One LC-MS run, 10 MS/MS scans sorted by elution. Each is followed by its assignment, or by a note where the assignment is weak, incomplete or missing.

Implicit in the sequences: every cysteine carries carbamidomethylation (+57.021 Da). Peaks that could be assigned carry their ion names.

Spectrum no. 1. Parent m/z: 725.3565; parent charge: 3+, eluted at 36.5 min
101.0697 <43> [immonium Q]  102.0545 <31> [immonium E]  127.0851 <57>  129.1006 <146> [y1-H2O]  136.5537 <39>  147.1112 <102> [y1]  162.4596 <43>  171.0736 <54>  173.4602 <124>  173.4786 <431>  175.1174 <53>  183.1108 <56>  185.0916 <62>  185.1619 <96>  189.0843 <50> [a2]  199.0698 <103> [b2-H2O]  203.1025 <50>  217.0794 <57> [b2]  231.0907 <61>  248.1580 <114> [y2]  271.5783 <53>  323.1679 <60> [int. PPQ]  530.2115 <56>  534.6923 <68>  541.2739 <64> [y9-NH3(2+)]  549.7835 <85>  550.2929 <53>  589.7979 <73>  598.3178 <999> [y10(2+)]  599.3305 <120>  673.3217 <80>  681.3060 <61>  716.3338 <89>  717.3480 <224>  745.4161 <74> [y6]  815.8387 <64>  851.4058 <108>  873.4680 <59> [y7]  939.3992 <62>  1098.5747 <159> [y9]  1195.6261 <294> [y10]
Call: DTEQTTTTTPPQQQQQITK
Reliability: fairly confident, 90%
PTMs: none; Precursor error: -1.0 ppm; Source protein: Splicing factor, proline- and glutamine-rich (H4Q32_006128, A0ABQ8LQ81); Protein positions: 153-171

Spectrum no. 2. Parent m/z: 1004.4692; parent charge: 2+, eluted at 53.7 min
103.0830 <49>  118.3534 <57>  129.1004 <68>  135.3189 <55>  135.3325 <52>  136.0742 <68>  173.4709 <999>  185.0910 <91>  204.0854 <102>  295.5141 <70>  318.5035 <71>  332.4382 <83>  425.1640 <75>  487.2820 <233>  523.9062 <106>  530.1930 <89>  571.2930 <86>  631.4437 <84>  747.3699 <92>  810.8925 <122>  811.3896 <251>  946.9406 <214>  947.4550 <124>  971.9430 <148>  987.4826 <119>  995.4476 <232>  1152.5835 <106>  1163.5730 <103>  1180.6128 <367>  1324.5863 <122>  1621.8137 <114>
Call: unidentified

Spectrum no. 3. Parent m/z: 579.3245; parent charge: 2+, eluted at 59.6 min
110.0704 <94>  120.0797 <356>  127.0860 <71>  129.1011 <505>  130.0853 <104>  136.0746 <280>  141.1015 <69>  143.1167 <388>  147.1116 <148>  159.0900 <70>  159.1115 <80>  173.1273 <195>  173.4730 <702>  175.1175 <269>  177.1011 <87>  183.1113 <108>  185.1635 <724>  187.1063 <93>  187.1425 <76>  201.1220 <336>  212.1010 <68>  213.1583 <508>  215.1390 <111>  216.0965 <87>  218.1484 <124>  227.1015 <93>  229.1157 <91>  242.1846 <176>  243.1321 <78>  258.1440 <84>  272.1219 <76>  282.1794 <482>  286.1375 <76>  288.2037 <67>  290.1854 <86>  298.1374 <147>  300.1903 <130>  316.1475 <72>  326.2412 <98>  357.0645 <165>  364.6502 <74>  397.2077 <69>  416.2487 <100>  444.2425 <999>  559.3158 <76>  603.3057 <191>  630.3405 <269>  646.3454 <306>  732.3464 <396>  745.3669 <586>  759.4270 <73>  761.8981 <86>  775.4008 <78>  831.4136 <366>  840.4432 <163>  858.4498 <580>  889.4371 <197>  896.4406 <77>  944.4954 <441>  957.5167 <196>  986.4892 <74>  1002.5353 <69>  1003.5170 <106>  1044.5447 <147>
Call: no peptide assigned

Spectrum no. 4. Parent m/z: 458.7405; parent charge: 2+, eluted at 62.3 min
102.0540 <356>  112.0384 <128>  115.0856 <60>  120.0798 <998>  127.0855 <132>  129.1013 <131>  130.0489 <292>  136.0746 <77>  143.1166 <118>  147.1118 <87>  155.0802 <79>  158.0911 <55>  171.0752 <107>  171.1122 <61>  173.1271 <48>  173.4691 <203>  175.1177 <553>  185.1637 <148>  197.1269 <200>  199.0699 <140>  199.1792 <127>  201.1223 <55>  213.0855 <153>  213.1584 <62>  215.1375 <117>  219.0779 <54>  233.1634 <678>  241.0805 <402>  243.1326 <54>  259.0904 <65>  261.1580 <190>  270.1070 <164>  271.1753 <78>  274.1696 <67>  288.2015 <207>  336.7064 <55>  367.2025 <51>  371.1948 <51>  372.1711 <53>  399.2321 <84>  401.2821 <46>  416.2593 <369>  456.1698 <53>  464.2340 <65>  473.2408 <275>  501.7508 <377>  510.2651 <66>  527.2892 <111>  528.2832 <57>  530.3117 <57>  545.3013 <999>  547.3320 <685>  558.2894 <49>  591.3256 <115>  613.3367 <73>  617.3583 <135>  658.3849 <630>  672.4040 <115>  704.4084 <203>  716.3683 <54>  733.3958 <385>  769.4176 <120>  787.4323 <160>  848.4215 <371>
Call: no peptide assigned

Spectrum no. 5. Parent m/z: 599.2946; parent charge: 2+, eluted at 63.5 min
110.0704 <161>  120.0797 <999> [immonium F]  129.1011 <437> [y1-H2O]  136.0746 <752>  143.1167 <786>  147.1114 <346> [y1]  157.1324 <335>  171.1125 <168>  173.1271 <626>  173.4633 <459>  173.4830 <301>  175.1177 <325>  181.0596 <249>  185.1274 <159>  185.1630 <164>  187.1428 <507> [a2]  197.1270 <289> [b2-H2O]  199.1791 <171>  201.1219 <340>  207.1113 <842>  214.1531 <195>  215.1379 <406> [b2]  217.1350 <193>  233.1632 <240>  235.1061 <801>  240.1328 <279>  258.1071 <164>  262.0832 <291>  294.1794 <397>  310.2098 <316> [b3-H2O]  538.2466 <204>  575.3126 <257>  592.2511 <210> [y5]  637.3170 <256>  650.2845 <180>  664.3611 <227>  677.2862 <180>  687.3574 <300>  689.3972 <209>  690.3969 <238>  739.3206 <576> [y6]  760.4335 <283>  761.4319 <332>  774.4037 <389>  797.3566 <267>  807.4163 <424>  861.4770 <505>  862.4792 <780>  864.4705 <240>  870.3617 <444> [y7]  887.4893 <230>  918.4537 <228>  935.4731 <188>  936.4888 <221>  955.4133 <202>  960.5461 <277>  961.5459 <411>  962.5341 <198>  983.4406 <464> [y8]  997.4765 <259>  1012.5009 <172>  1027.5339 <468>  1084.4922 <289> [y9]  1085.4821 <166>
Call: ITLMFSDNEK
Reliability: leaning, 65%
Other possibilities: ITLMFSDDQK [doubtful, 25%]
The fragments do not clearly separate these candidates.

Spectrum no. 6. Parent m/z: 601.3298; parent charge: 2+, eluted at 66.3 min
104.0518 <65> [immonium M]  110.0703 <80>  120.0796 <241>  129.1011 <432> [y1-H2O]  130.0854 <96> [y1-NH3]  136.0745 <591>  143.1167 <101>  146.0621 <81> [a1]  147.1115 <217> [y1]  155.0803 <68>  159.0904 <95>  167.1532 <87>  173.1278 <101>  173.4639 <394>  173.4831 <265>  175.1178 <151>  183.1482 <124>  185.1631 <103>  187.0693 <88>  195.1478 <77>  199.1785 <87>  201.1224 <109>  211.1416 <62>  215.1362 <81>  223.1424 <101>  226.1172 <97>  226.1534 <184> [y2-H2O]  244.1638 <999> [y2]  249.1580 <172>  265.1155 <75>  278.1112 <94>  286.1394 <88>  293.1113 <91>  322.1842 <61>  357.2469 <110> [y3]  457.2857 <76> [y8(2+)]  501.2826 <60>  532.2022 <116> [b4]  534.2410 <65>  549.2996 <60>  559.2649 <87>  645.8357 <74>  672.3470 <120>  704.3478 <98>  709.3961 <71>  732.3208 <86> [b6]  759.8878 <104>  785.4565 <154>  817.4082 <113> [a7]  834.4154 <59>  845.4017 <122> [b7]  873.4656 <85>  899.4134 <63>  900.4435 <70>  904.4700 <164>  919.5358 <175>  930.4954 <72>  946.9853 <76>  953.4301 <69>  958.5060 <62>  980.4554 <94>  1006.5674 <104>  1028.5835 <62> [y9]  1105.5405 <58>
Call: (ac)-MDKDSLILPK
Reliability: fairly confident, 95%
PTMs: acetylation on the N-terminus; Precursor error: +2.2 ppm; Source protein: Uroporphyrinogen decarboxylase (ROHU_033222, A0A498LJC4); Protein positions: 1-10

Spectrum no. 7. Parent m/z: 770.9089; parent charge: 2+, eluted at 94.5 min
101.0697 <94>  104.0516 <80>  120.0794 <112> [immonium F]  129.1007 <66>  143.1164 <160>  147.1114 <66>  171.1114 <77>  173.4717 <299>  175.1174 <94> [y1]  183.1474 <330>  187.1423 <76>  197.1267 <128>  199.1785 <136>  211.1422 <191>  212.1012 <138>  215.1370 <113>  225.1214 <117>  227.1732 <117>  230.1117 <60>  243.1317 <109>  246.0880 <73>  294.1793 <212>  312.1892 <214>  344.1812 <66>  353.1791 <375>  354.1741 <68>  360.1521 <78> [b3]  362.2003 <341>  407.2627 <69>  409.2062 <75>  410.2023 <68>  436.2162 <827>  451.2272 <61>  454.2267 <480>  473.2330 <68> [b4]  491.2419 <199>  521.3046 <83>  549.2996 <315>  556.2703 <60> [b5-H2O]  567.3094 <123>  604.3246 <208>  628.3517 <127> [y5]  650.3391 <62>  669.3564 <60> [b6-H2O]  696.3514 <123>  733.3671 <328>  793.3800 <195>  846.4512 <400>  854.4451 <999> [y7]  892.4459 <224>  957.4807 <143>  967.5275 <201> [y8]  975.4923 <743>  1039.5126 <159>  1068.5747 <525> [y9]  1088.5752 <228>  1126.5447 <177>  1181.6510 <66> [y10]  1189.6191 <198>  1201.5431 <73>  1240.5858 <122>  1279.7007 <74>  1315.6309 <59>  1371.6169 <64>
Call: FDPITLPEGPWLR
Reliability: fairly confident, 90%
PTMs: none; Precursor error: -3.4 ppm; Source protein: Phosphoinositide phospholipase C (ROHU_007317, A0A498LKF5); Protein positions: 590-602

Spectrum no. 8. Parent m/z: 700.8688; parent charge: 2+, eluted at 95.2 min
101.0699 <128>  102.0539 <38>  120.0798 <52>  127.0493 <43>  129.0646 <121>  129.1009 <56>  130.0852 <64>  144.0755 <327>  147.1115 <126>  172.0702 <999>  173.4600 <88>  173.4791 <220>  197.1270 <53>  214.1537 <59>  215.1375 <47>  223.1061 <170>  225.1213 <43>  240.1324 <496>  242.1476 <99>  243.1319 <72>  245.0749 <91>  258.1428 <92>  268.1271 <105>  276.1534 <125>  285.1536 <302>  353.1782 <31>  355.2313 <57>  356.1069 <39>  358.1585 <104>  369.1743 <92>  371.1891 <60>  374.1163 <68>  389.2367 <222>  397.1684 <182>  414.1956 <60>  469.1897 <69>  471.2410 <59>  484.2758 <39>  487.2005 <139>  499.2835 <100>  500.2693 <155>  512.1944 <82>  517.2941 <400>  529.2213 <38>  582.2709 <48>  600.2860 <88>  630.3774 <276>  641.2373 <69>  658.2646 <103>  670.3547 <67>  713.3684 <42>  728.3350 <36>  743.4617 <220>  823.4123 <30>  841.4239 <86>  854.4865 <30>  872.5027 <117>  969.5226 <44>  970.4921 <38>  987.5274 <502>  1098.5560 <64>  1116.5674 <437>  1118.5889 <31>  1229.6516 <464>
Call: not identified

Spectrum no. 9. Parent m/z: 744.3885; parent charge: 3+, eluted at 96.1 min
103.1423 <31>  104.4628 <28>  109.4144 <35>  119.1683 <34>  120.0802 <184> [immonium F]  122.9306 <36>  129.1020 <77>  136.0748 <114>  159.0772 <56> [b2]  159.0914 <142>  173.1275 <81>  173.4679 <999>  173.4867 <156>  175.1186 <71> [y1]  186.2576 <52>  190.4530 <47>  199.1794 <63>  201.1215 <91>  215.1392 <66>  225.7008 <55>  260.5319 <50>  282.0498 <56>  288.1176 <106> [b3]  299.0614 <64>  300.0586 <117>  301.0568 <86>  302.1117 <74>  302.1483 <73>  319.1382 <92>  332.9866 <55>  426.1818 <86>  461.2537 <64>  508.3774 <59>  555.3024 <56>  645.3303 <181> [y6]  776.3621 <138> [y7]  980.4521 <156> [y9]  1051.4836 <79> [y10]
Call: TGELPLQVTAVAAGFMGQDAVR
Reliability: fairly confident, 90%
PTMs: none; Precursor error: +0.9 ppm

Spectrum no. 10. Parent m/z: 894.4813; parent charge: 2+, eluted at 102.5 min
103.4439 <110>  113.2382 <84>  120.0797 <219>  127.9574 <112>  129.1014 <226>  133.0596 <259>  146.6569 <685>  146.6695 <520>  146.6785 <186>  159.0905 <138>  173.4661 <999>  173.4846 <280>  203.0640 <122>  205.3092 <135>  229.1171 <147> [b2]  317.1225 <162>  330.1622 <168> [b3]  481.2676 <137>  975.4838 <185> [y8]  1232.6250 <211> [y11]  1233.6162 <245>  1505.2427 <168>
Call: DLTLLSGIVEEAMIQR
Reliability: leaning, 75%

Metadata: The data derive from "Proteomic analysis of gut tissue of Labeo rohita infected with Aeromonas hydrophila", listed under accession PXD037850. Origin (species): Labeo rohita. The sample: material: intestine tissue; treatment: vehicle (PBS injection); time: 48 hours post infection. Protease for the digest: trypsin. Acquired on Orbitrap Fusion with HCD.